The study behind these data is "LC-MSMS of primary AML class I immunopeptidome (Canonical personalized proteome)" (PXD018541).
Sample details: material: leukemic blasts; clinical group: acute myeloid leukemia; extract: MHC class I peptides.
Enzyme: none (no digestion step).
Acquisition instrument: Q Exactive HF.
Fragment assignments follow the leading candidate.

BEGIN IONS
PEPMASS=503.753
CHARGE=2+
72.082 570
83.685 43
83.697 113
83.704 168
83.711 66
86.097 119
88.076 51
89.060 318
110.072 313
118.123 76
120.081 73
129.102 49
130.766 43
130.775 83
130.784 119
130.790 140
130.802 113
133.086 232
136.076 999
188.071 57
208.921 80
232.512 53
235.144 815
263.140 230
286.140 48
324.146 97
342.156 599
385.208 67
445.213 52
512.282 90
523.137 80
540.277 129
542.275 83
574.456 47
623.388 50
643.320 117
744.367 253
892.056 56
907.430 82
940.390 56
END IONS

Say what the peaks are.
72.082 (immonium V), 110.072 (immonium H), 136.076 (immonium Y), 235.144 (a2), 263.140 (b2), 324.146 (y2-H2O), 342.156 (y2), 445.213 (y7-H2O 2+), 542.275 (y4), 643.320 (y5), 744.367 (y6), 907.430 (y7)

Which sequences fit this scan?
VYTTTVHW (prob. 99%)